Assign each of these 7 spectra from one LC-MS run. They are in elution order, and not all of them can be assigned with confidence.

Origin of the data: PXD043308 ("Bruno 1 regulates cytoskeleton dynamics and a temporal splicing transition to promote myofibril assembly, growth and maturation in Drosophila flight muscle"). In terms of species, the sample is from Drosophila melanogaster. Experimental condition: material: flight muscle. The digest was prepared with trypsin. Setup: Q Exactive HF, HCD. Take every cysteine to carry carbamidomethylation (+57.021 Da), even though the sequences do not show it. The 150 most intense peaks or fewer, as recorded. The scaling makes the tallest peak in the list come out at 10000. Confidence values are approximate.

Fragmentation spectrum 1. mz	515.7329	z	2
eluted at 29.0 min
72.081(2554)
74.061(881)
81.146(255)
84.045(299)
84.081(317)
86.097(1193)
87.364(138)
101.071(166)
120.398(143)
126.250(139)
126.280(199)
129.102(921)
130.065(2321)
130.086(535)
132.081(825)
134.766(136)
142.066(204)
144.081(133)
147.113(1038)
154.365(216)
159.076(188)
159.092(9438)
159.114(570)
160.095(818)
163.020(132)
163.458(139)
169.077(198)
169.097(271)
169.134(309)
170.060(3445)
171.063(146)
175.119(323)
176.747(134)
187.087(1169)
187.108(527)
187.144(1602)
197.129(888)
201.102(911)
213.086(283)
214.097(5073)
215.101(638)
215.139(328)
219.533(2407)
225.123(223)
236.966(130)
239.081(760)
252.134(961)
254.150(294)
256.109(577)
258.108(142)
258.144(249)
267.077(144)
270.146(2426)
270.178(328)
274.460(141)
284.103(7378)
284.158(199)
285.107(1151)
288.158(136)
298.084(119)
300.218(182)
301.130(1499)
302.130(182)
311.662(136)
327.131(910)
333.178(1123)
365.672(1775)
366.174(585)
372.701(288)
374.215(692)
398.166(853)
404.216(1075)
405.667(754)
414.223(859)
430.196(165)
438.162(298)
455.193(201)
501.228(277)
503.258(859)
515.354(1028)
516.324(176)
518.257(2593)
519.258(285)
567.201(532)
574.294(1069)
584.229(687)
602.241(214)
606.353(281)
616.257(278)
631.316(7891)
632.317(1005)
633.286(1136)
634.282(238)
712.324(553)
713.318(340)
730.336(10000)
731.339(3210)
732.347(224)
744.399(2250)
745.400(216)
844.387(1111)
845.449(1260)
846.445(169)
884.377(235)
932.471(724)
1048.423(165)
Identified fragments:
| m/z | ion |
|---|---|
| 147.11 | y1 |
| 333.18 | y3 |
| 404.22 | y4 |
| 518.26 | y5 |
| 633.29 | y6 |
| 730.34 | y7 |
| 365.67 | y7++ |
| 844.39 | y8 |
| 301.13 | b2 |
| 129.10 | y1-H2O |
| 130.09 | y1-NH3 |
| 258.14 | y2-H2O |
| 501.23 | y5-NH3 |
| 616.26 | y6-NH3 |
| 712.32 | y7-H2O |
| 713.32 | y7-NH3 |
| 284.10 | b2-NH3 |
| 213.09 | int(PD) |
| 258.11 | int(AGE) |
| 327.13 | int(NPD) |
| 398.17 | int(PDNA) |
| 455.19 | int(PDNAG) |
| 584.23 | int(PDNAGE) |
| 84.05 | imm. E-H2O |
| 84.08 | imm. K-NH3 |
| 159.09 | imm. W |
| 160.10 | imm. W M+1 |
| 285.11 | b2-NH3 M+1 |
| 302.13 | b2 M+1 |
| 366.17 | y7++ M+1 |
| 519.26 | y5 M+1 |
| 731.34 | y7 M+1 |
| 732.35 | y7 M+2 |
Best candidate: WNPDNAGEK (confidence 99%)
Formula: C44H63N13O16
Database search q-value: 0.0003

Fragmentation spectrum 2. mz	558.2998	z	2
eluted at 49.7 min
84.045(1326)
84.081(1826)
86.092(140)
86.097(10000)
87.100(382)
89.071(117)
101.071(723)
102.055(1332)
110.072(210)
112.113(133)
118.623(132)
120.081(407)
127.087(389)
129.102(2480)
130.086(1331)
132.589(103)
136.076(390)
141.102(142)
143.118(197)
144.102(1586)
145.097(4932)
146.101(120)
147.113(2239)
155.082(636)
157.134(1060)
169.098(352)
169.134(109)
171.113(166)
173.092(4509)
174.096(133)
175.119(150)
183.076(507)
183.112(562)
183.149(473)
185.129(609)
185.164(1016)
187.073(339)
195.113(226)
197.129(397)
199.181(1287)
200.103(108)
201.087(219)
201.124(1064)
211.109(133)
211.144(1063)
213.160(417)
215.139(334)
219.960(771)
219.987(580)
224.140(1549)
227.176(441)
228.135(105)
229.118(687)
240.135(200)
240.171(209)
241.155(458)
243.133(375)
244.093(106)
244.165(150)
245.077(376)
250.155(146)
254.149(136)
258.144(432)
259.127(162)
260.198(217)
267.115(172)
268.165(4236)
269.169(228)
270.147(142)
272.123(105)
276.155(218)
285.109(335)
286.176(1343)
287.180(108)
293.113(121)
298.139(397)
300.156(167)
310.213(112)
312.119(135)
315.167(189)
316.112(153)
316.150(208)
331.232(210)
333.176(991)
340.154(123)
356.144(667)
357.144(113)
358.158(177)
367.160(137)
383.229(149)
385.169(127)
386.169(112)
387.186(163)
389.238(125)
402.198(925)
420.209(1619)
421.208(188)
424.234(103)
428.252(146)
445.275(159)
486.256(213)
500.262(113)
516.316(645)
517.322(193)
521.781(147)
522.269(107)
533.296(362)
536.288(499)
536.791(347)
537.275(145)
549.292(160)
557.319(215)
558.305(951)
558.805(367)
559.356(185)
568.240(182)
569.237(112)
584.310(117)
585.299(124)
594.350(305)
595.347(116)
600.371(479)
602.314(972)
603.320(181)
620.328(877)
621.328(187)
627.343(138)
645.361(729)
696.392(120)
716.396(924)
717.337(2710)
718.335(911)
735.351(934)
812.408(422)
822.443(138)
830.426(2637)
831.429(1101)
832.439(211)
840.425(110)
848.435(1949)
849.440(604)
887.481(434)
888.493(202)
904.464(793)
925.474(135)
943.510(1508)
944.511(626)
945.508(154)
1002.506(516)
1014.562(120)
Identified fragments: nothing assigned
Best candidate: unassigned

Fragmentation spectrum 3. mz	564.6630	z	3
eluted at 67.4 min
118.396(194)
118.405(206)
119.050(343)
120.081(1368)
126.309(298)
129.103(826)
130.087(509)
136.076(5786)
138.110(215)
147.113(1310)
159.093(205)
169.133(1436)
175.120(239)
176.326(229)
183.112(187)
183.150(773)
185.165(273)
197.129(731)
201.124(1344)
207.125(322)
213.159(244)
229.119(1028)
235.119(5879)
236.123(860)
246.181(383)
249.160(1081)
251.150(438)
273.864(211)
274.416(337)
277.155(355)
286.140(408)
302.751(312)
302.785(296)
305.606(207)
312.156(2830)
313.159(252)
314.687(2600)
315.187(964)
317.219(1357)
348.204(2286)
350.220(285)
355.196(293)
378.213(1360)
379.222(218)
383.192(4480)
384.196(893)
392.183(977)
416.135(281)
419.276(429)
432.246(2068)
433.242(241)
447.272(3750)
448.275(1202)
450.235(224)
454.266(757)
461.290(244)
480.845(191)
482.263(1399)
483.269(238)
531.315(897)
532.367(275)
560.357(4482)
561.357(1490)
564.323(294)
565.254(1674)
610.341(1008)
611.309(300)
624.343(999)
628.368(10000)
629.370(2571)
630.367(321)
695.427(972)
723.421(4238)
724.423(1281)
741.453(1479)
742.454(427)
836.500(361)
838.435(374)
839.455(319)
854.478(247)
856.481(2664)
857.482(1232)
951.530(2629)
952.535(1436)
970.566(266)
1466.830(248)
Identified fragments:
| m/z | ion |
|---|---|
| 147.11 | y1 |
| 246.18 | y2 |
| 317.22 | y3 |
| 432.25 | y4 |
| 531.32 | y5 |
| 628.37 | y6 |
| 314.69 | y6++ |
| 741.45 | y7 |
| 856.48 | y8 |
| 235.12 | b2 |
| 348.20 | b3 |
| 447.27 | b4 |
| 560.36 | b5 |
| 723.42 | b6 |
| 836.50 | b7 |
| 951.53 | b8 |
| 129.10 | y1-H2O |
| 130.09 | y1-NH3 |
| 839.46 | y8-NH3 |
| 207.13 | a2 |
| 419.28 | a4 |
| 695.43 | a6 |
| 169.13 | int(PV-CO) |
| 185.17 | int(LV-CO) |
| 197.13 | int(PV) |
| 201.12 | int(LD-CO) |
| 213.16 | int(LV) |
| 229.12 | int(LD) |
| 249.16 | int(IY-CO) |
| 251.15 | int(HL) |
| 277.16 | int(IY) |
| 286.14 | int(VDA) |
| 312.16 | int(PVD) |
| 350.22 | int(HLV) |
| 383.19 | int(PVDA) |
| 392.18 | int(YLD) |
| 482.26 | int(PVDAV) |
| 136.08 | imm. Y |
| 236.12 | b2 M+1 |
| 313.16 | int(PVD) M+1 |
| 315.19 | y6++ M+1 |
| 384.20 | int(PVDA) M+1 |
| 448.28 | b4 M+1 |
| 483.27 | int(PVDAV) M+1 |
| 561.36 | b5 M+1 |
| 629.37 | y6 M+1 |
| 630.37 | y6 M+2 |
| 724.42 | b6 M+1 |
| 742.45 | y7 M+1 |
| 857.48 | y8 M+1 |
| 952.54 | b8 M+1 |
Best candidate: PHLVIYLDLPVDAVK (confidence 99%)
Formula: C81H130N18O21
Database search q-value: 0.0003

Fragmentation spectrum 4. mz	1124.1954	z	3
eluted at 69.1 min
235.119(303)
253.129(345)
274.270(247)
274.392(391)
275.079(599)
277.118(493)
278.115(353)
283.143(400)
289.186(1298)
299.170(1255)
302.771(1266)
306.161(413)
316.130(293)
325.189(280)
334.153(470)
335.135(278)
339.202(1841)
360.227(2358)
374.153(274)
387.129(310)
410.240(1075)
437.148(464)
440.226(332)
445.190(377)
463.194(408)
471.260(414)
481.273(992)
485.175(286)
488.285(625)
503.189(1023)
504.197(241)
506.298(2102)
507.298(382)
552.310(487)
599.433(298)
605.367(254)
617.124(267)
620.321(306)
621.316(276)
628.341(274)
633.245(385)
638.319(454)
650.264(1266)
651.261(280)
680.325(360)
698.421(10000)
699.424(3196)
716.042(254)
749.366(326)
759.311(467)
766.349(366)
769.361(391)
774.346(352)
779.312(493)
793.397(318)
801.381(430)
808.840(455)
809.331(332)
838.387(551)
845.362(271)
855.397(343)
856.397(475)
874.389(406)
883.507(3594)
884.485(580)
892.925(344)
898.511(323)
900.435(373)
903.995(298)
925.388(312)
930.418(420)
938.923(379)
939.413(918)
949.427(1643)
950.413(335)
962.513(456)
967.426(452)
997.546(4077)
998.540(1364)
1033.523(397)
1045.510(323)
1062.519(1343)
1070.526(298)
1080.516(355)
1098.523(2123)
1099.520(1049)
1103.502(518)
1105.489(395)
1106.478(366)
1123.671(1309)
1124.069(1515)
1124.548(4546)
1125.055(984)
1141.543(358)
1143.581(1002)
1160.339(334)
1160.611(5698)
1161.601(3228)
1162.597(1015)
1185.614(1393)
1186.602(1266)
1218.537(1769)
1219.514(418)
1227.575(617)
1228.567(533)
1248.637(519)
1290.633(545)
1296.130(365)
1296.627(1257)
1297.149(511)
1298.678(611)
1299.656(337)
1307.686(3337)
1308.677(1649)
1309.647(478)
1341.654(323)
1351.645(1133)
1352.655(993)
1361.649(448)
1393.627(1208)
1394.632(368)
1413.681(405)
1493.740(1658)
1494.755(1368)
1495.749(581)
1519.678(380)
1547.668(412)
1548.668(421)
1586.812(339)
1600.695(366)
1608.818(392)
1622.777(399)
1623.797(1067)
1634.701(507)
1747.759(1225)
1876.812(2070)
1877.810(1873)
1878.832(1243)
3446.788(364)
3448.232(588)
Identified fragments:
| m/z | ion |
|---|---|
| 289.19 | y3 |
| 360.23 | y4 |
| 488.29 | y5 |
| 698.42 | y7 |
| 883.51 | y9 |
| 997.55 | y10 |
| 1160.61 | y11 |
| 1307.69 | y12 |
| 1493.74 | y13 |
| 1622.78 | y14 |
| 1296.13 | y23++ |
| 277.12 | b2 |
| 437.15 | b3 |
| 650.26 | b5 |
| 779.31 | b6 |
| 1103.50 | b9 |
| 1218.54 | b10 |
| 1547.67 | b13 |
| 774.35 | b13++ |
| 1634.70 | b14 |
| 1747.76 | b15 |
| 874.39 | b15++ |
| 1876.81 | b16 |
| 938.92 | b16++ |
| 1105.49 | b18++ |
| 471.26 | y5-NH3 |
| 1143.58 | y11-NH3 |
| 1290.63 | y12-NH3 |
| 1351.65 | y24-H2O++ |
| 633.25 | b5-NH3 |
| 808.84 | b14-H2O++ |
| 809.33 | b14-NH3++ |
| 930.42 | b16-NH3++ |
| 1519.68 | a13 |
| 275.08 | int(CN) |
| 278.12 | int(YN) |
| 283.14 | int(GQP) |
| 316.13 | int(EW) |
| 335.14 | int(YNG) |
| 339.20 | int(QPL) |
| 374.15 | int(CNV) |
| 410.24 | int(PLQA) |
| 440.23 | int(PARD) |
| 463.19 | int(YNGQ) |
| 651.26 | b5 M+1 |
| 699.42 | y7 M+1 |
| 998.54 | y10 M+1 |
| 1296.63 | y23++ M+1 |
| 1494.76 | y13 M+1 |
| 1495.75 | y13 M+2 |
| 1548.67 | b13 M+1 |
| 1877.81 | b16 M+1 |
Best candidate: FECNVEPARDPTMSIEWFYNGQPLQAAAK picked at isotope +1 (confidence 99%)
Formula: C150H221N39O46S2
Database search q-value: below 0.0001

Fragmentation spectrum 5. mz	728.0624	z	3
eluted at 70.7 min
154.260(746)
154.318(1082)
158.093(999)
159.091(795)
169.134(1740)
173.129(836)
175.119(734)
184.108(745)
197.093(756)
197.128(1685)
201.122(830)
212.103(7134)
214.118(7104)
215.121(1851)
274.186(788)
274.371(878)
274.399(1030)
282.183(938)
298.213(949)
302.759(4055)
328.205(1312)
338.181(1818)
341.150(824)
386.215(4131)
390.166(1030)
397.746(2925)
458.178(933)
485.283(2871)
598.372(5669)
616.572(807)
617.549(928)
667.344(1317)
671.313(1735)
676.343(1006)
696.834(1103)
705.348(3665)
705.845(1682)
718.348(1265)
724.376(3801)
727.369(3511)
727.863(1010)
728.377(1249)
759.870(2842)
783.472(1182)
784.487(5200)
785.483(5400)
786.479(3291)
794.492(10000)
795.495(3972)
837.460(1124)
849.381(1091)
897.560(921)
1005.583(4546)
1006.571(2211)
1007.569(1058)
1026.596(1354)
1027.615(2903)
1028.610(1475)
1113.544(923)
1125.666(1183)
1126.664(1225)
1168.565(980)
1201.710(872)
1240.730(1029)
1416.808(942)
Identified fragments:
| m/z | ion |
|---|---|
| 175.12 | y1 |
| 386.22 | y4 |
| 485.28 | y5 |
| 598.37 | y6 |
| 794.49 | y8 |
| 397.75 | y8++ |
| 1005.58 | y10 |
| 1201.71 | y12 |
| 212.10 | b2 |
| 341.15 | b3 |
| 158.09 | y1-NH3 |
| 849.38 | b7-H2O |
| 184.11 | a2 |
| 390.17 | int(PEY) |
| 795.50 | y8 M+1 |
Best candidate: NPEYYSIIPVPNPVIVPGGR picked at isotope +1 (confidence 90%)
Formula: C102H157N25O28
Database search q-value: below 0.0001

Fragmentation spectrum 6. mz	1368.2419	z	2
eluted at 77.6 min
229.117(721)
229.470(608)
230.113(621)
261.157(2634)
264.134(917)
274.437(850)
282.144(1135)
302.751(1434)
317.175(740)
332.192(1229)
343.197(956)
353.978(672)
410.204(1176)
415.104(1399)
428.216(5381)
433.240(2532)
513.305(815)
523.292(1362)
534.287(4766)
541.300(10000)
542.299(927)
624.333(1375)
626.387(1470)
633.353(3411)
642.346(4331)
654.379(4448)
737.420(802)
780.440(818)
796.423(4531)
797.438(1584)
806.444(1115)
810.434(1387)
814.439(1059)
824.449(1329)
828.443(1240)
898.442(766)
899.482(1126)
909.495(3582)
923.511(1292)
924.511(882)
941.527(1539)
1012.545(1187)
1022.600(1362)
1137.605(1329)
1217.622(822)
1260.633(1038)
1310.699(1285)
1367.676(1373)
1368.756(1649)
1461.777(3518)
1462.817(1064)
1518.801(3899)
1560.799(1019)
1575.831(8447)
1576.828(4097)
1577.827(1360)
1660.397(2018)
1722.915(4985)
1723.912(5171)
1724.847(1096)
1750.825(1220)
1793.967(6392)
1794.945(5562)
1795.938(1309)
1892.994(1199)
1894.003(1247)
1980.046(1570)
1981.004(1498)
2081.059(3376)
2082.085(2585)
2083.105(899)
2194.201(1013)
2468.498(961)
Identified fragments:
| m/z | ion |
|---|---|
| 261.16 | y2 |
| 332.19 | y3 |
| 433.24 | y4 |
| 534.29 | y5 |
| 633.35 | y6 |
| 796.42 | y7 |
| 909.50 | y8 |
| 1022.60 | y9 |
| 1137.61 | y10 |
| 1461.78 | y13 |
| 1518.80 | y14 |
| 1575.83 | y15 |
| 1722.92 | y16 |
| 1793.97 | y17 |
| 1892.99 | y18 |
| 1980.05 | y19 |
| 2081.06 | y20 |
| 2194.20 | y21 |
| 541.30 | b5 |
| 654.38 | b6 |
| 941.53 | b9 |
| 1012.55 | b10 |
| 523.29 | b5-H2O |
| 737.42 | b7-H2O |
| 824.45 | b8-H2O |
| 923.51 | b9-H2O |
| 513.31 | a5 |
| 626.39 | a6 |
| 229.12 | int(LD) |
| 230.11 | int(TQ) |
| 343.20 | int(TQI) |
| 642.35 | int(PTTQIT) |
| 542.30 | b5 M+1 |
| 924.51 | b9-H2O M+1 |
| 1576.83 | y15 M+1 |
| 1577.83 | y15 M+2 |
| 1723.91 | y16 M+1 |
| 1894.00 | y18 M+1 |
Best candidate: IPTTQITSVAFGGPNLDILYVTTANK picked at isotope +1 (confidence 99%)
Formula: C124H200N30O39
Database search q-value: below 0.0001

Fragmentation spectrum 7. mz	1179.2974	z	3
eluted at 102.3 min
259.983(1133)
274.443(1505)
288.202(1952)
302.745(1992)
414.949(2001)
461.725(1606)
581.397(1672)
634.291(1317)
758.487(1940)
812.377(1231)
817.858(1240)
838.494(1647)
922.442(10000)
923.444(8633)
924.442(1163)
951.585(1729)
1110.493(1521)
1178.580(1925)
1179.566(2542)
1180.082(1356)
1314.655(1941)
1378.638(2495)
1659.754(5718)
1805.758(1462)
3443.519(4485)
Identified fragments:
| m/z | ion |
|---|---|
| 288.20 | y2 |
| 634.29 | y5 |
| 1378.64 | y13 |
| 581.40 | b6 |
| 838.49 | b8 |
| 951.59 | b9 |
Best candidate: GLLIAIEQLPMPVIAAVDGAALGGGLEM(ox)ALACDIR picked at isotope +1 (confidence 60%) or another sequence or form (confidence 40%)